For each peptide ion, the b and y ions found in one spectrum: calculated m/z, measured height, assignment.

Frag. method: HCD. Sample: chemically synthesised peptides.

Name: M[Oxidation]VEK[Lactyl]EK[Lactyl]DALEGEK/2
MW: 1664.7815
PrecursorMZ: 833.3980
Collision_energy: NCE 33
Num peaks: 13
147.113 999 y1
247.111 271 b2
276.155 162 y2
333.177 398 y3
376.154 482 b3
646.341 288 y6
761.368 258 y7
961.484 414 y8
1020.455 182 b7
1090.526 469 y9
1290.642 618 y10
1419.685 540 y11
1519.683 386 b12

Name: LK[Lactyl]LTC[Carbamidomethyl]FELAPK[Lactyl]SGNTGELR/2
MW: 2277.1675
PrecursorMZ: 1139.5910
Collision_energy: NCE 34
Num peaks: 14
175.119 137 y1
288.203 134 y2
314.207 372 b2
427.292 132 b3
528.339 28 b4
575.315 35 y5
746.379 80 y7
833.411 104 y8
1033.527 33 y9
1130.580 999 y10
1201.617 390 y11
1314.701 194 y12
1443.744 160 y13
1590.812 95 y14

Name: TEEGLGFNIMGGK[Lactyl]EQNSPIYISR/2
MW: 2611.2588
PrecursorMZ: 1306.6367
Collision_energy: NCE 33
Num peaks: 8
175.119 999 y1
231.098 157 b2
262.151 359 y2
375.235 312 y3
538.298 436 y4
748.435 379 y6
1520.770 448 y13
1651.811 320 y14

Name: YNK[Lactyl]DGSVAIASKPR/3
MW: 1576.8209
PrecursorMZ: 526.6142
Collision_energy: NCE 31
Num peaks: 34
200.637 11 y3^2
244.153 90 y4^2
272.172 250 y2
278.114 183 b2
279.672 123 y5^2
336.214 150 y6^2
369.159 20 b6^2
371.732 129 y7^2
400.267 96 y3
418.693 30 b7^2
421.266 87 y8^2
454.211 44 b8^2
464.782 2 y9^2
478.230 119 b3
487.299 454 y4
493.293 182 y10^2
510.753 4 b9^2
550.807 218 y11^2
558.336 999 y5
593.257 31 b4
650.278 12 b5
650.865 367 y12^2
671.420 452 y6
702.362 6 b13^2
707.886 128 y13^2
737.310 99 b6
742.457 422 y7
836.378 52 b7
841.525 77 y8
907.416 88 b8
928.557 25 y9
985.579 66 y10
1020.500 3 b9
1100.606 75 y11

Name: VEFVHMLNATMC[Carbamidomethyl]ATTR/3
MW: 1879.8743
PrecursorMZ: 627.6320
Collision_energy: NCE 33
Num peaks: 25
175.119 161 y1
229.118 367 b2
276.167 81 y2
304.645 65 y5^2
306.661 26 b5^2
370.165 93 y6^2
372.181 22 b6^2
376.187 82 b3
377.214 166 y3
448.251 386 y4
456.207 31 y8^2
485.744 30 b8^2
608.282 999 y5
612.314 140 b5
703.820 120 y12^2
739.323 680 y6
840.370 287 y7
856.439 138 b7
911.407 128 y8
970.482 137 b8
1025.450 153 y9
1041.519 169 b9
1138.534 163 y10
1142.566 36 b10
1269.575 112 y11

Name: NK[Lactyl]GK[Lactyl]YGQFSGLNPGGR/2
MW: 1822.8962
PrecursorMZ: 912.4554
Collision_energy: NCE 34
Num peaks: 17
175.119 161 y1
232.140 89 y2
315.166 840 b2
372.188 308 b3
386.215 912 y4
500.258 253 y5
572.304 189 b4
613.342 56 y6
670.363 152 y7
735.367 66 b5
757.395 362 y8
904.464 375 y9
1032.522 139 y10
1089.544 900 y11
1252.607 999 y12
1452.723 137 y13
1509.745 738 y14